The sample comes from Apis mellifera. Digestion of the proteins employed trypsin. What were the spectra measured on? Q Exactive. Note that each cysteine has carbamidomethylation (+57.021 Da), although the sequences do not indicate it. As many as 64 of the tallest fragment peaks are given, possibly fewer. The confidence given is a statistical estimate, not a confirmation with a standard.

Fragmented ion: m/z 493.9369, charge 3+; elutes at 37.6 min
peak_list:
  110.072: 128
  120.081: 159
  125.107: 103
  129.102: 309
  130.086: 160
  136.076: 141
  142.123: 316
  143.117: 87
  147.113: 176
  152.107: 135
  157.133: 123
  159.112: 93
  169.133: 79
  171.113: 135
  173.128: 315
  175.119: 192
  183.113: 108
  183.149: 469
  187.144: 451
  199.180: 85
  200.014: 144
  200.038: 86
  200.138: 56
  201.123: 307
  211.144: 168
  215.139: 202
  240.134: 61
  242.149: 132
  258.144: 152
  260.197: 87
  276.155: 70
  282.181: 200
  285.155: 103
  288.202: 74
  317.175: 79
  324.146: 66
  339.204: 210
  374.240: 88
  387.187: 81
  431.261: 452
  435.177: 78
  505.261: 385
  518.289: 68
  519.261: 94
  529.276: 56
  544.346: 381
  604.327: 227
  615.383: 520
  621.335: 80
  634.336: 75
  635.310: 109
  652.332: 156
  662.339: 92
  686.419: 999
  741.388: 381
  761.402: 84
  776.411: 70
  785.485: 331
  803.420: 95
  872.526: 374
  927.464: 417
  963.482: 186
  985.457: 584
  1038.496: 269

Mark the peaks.
147.113 = y1 +K, 276.155 = y2 +E, 505.261 = y4 +TQ, 604.327 = y5 +V, 741.388 = y6 +H, 927.464 = y7 +W, 215.139 = b2 +LT, 129.102 = y1-H2O, 130.086 = y1-NH3, 258.144 = y2-H2O, 387.187 = y3-NH3, 1038.496 = y8-NH3, 519.261 = y8-H2O(2+), 187.144 = a2, 339.204 = int. PLQ, 662.339 = int. PLQWH, 110.072 = imm. H

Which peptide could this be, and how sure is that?
1. LTPLQWHVTQEK, probability 0.99

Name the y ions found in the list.
y1, y2, y4, y5, y6 and y7.

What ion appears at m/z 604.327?
The annotation at m/z 604.327 is y5, which stands for the last 5 residues (VTQEK), charge 1+.

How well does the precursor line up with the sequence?
The expected m/z is 493.9367, making the error +0.5 ppm.